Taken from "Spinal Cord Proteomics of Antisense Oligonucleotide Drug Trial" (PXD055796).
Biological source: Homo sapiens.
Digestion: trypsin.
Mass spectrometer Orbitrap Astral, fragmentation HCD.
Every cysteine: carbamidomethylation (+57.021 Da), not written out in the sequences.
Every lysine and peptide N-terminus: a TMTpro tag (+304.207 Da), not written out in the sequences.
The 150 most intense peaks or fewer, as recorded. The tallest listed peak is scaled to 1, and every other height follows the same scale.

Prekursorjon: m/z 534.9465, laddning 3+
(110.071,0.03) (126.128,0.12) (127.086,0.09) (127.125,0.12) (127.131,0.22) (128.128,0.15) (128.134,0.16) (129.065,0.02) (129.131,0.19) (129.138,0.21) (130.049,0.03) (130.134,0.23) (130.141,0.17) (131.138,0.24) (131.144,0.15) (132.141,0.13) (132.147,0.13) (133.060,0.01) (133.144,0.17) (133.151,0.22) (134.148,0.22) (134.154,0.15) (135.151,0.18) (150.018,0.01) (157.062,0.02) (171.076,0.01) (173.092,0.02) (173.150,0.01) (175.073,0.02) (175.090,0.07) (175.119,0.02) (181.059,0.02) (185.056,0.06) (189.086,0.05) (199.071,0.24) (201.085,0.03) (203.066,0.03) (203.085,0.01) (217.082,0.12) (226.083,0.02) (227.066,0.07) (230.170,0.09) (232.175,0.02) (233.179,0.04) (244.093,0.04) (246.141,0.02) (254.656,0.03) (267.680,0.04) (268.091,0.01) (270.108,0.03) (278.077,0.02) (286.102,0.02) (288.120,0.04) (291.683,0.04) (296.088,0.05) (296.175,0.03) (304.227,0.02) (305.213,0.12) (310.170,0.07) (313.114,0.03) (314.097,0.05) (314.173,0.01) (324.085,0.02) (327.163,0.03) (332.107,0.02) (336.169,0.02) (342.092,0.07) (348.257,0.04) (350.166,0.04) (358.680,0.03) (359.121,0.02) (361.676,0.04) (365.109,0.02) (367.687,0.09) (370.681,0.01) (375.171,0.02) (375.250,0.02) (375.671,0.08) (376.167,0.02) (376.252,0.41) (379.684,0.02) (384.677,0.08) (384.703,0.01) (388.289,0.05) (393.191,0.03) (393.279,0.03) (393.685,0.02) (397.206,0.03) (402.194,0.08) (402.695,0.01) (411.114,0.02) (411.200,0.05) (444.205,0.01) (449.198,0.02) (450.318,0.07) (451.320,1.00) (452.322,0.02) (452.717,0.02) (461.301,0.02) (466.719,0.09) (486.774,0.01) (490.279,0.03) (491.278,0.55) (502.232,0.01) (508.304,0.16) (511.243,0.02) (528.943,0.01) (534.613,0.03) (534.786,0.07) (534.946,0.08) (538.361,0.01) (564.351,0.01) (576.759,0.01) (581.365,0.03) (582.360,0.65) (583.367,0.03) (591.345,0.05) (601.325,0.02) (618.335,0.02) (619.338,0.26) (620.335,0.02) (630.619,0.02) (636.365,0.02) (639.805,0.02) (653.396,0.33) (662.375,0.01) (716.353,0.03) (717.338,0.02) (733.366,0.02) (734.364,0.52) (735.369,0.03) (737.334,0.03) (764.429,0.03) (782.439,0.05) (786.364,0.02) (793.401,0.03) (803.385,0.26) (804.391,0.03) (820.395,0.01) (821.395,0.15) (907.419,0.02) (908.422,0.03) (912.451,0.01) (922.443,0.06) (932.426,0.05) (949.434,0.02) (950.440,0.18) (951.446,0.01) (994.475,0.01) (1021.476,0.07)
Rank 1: ADQDSEAMK [near certain]
PTMs: only the fixed ones | Molecular formula: C54[13C]14H113N13[15N]4O24S | Calculated mass: 1601.8216 Da | Mass error: -2.5 ppm | Matched intensity: 78% | Bond coverage: 8 of 8 | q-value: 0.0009 | Source protein: Talin-1 (TLN1, Q9Y490) | Taxon: Homo sapiens | Observed mass: 1601.818 Da | Order taken from the database: none
Labelled peaks:
451.320	y1
582.360	y2
291.683	y2^2
653.396	y3
782.439	y4
376.252	b1
491.278	b2
619.338	b3
734.364	b4
821.395	b5
950.440	b6
1021.476	b7
564.351	y2-18
636.365	y3-17
764.429	y4-18
601.325	b3-18
716.353	b4-18
717.338	b4-17
803.385	b5-18
932.426	b6-18
348.257	a1
591.345	a3
793.401	a5
922.443	a6
528.943	p-18^3
534.946	p^3
173.092	internal EA-28
175.073	internal DS-28
175.090	internal AM-28
185.056	internal DS-18
189.086	internal SE-28
199.071	internal SE-18
201.085	internal EA
203.066	internal DS
203.085	internal AM
217.082	internal SE
244.093	internal DQ
270.108	internal SEA-18
288.120	internal SEA
314.097	internal DSE-18
332.107	internal DSE
359.121	internal DQD
305.213	intact tag
126.128	reporter
127.125	reporter
127.131	reporter
128.128	reporter
128.134	reporter
129.131	reporter
129.138	reporter
130.134	reporter
130.141	reporter
131.138	reporter
131.144	reporter
132.141	reporter
132.147	reporter
133.144	reporter
133.151	reporter
134.148	reporter
134.154	reporter
135.151	reporter
452.322	y1 iso1
583.367	y2 iso1
620.335	b3 iso1
735.369	b4 iso1
804.391	b5-18 iso1
951.446	b6 iso1